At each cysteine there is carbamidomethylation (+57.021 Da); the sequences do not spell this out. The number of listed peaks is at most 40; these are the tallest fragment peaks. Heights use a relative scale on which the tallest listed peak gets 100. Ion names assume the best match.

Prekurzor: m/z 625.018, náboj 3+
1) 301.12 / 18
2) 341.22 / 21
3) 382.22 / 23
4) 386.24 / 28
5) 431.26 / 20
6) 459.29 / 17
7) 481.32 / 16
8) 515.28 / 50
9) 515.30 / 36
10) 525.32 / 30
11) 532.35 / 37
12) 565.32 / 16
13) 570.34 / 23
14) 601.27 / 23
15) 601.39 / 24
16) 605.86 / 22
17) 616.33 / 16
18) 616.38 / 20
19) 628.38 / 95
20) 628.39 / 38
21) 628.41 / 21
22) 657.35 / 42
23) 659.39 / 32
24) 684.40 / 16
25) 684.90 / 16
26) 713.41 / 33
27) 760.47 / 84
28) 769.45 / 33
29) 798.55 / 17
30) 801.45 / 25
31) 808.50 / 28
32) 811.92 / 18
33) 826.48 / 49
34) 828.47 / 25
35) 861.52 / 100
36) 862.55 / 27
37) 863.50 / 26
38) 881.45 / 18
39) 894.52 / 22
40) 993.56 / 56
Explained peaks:
| m/z | ion |
|---|---|
| 532.35 | y5 |
| 760.47 | y7 +DI |
| 861.52 | y8 +T |
| 431.26 | y8(2+) |
| 386.24 | b4 |
| 515.28 | b5 +E |
| 628.38 | b6 +L |
| 826.48 | b8 +PT |
| 628.41 | y6-17 |
| 515.30 | y9-18(2+) |
| 601.27 | PTWTD internal |
Top hit: SGKIELPTWTDIVKTGK (prob. 90%)
PTMs: none; Elemental formula: C85H141N21O26; Theoretical neutral mass: 1872.0357 Da; Share of listed intensity explained: 43%; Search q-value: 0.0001; Order taken from the database: S1-I4, P7-T8, D11-I12, V13-K17

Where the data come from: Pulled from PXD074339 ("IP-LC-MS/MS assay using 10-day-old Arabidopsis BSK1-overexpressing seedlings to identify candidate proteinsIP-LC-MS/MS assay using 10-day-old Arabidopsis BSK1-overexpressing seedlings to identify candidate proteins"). Organism(s): Arabidopsis thaliana. Conditions of this sample: material: seedlings; time: 10 days; extract: anti-GFP immunoprecipitation. Proteins were cut into peptides with trypsin. The mass spectrometer used was timsTOF Pro, with CID as the fragmentation method.